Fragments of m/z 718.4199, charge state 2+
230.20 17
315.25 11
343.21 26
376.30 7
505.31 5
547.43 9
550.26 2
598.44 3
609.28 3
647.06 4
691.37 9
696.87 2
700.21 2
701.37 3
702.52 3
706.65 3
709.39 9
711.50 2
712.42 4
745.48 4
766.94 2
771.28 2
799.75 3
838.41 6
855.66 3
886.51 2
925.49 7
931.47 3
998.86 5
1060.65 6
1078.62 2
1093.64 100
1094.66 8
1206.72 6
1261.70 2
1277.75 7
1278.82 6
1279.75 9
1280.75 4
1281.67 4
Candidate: (tmt)-LPASFWEK(tmt)
Posterior probability: 99%
Mods: a TMT 6/10/11-plex tag on the N-terminus and a TMT 6/10/11-plex tag on K8
Cleavages seen: 6 of 7
Precursor neutral mass: 1434.825 Da
Termini: one end was not made by the enzyme
Order not fixed by the main ion series: P2-A3
Assignments:
a(1) 315.25
b(1) 343.21
y(1) 376.30
y(2) 505.31
y(7)++ 547.43
b(4) 598.44
y(3) 691.37
prec-H2O++ 709.39
b(5) 745.48
y(4) 838.41
y(5) 925.49
b(6) 931.47
b(7) 1060.65
y(7) 1093.64
y(7) iso1 1094.66

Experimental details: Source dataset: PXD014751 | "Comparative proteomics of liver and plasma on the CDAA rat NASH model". Species sampled: Rattus norvegicus. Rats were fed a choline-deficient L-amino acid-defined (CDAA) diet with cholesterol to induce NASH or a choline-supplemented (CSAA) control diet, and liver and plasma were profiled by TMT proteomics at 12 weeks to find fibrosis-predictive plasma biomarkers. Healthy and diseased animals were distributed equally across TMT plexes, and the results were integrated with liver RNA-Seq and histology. The sample: strain: Han Wistar (RjHan:WI); time: 12 weeks on diet; diet: CDAA and CSAA animals mixed in one TMT plex. The digestion used trypsin. The instrument was Orbitrap Fusion Lumos, and the fragmentation method was CID. Fragment m/z values are accurate only to about 0.5.